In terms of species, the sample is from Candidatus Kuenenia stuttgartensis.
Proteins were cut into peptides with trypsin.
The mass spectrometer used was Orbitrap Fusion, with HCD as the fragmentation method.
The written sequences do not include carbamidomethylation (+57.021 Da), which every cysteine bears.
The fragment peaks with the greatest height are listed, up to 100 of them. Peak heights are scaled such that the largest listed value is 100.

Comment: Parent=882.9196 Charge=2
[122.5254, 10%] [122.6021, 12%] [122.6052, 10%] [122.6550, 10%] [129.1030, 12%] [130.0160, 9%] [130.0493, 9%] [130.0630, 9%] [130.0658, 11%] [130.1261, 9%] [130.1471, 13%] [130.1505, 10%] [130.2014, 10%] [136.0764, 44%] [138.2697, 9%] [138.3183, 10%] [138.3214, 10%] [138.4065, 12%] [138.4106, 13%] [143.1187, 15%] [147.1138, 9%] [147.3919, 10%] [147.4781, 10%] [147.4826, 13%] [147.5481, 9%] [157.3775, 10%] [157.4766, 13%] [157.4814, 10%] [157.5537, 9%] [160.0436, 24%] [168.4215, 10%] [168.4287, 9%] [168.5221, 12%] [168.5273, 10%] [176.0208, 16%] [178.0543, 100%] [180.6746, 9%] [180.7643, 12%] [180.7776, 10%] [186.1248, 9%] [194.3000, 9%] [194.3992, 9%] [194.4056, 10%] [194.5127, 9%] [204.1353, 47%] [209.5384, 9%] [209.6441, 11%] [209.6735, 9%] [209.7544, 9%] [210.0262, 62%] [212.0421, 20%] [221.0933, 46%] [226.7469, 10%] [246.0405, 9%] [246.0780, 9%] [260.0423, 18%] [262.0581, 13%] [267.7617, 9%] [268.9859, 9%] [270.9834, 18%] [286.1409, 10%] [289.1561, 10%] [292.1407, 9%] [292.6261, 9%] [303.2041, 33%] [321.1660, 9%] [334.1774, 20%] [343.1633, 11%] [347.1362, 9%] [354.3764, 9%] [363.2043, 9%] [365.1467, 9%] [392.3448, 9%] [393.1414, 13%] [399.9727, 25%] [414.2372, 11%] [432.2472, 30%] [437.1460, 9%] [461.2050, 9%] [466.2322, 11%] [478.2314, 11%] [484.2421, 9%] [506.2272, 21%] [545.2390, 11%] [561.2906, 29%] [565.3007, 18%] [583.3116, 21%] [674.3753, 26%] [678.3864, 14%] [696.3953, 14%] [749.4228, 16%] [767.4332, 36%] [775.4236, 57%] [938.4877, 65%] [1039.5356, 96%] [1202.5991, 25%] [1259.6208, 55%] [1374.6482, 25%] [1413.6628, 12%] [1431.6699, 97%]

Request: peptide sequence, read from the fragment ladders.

Precursor m/z 882.9196 at 2+ works out to 1763.825 Da neutral mass.

Here is the y series, read from the C-terminus and starting from water plus a proton (19.018):
y1 147.1138: +128.0960 = K
y2 204.1353: +57.0215 = G
y3 303.2041: +99.0688 = V
y4 432.2472: +129.0431 = E
y5 561.2906: +129.0434 = E
y6 674.3753: +113.0847 = L/I
y7 775.4236: +101.0483 = T
y8 938.4877: +163.0641 = Y
y9 1039.5356: +101.0479 = T
y10 1202.5991: +163.0635 = Y
y11 1259.6208: +57.0217 = G
y12 1374.6482: +115.0274 = D
y13 1431.6699: +57.0217 = G
Intact peptide (MH+) less the final y ion: 333.16 = tentatively F + W, order unknown

For the b series, read from the N-terminus and start from a proton (1.007):
b2 221.0933: +220.0860 = tentatively G + Y, order unknown
b3 334.1774: +113.0841 = L/I
b5 506.2272: +172.0498 = tentatively D + G, order unknown

Together the steps give <gap 220.0860>LGDGYTYTLEEVGK, with each open stretch written as its mass. Any L could be I.

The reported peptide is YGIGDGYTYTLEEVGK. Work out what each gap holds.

220.0860 = YG (calculated 220.085)
Calculated mass 1763.825 Da; observed 1763.825 Da.

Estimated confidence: 99%
Assignments: 147.1138 (y1+) | 204.1353 (y2+) | 303.2041 (y3+) | 432.2472 (y4+) | 561.2906 (y5+) | 674.3753 (y6+) | 775.4236 (y7+) | 938.4877 (y8+) | 1039.5356 (y9+) | 1202.5991 (y10+) | 1259.6208 (y11+) | 1374.6482 (y12+) | 1431.6699 (y13+) | 221.0933 (b2+) | 334.1774 (b3+) | 506.2272 (b5+) | 129.1030 (y1-H2O+) | 186.1248 (y2-H2O+) | 414.2372 (y4-H2O+) | 1413.6628 (y13-H2O+) | 545.2390 (b6-H2O+) | 478.2314 (a5+) | 286.1409 (int(IGD)) | 343.1633 (int(GIGD)) | 393.1414 (int(GDGY)) | 136.0764 (imm(Y))